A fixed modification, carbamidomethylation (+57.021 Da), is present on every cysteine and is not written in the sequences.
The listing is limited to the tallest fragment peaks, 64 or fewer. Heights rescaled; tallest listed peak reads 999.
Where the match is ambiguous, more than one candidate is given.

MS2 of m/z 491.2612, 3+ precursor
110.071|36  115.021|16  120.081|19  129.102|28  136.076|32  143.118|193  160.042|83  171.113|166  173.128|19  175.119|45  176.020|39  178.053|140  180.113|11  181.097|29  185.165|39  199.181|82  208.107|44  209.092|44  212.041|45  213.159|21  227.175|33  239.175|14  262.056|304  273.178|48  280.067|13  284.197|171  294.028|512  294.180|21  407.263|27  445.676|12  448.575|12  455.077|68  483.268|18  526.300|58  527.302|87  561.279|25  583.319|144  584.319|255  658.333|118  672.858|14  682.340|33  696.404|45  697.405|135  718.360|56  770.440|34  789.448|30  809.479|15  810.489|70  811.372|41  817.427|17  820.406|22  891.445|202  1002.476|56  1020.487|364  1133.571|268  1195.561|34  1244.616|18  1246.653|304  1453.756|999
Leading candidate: QPLLEACDTLRR (confidence 0.99)
Modified residues: only the fixed ones
Explained intensity: 24%
Bond coverage: 8 of 11
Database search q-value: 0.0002
Taxon: Homo sapiens
Residues whose order the peaks leave open: C7-D8, T9-R11
Ions assigned:
175.119: y(1)+
208.107: b(2)-H2O+
209.092: b(2)-NH3+
273.178: y(4)++
448.575: y(11)+++
820.406: y(6)+
891.445: y(7)+
1002.476: y(8)-H2O+
1020.487: y(8)+
1133.571: y(9)+
1246.653: y(10)+

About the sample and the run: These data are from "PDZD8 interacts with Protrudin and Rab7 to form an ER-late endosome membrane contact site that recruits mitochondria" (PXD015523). The sample was obtained from Homo sapiens. Experimental condition: strain: HCT116; material: cells; treatment: DSP crosslinking; extract: immunoprecipitation, on-bead tryptic digest. enzyme=trypsin. The measurements were made on Q Exactive Plus. Charge deconvolution was applied to those fragments whose charge was readable.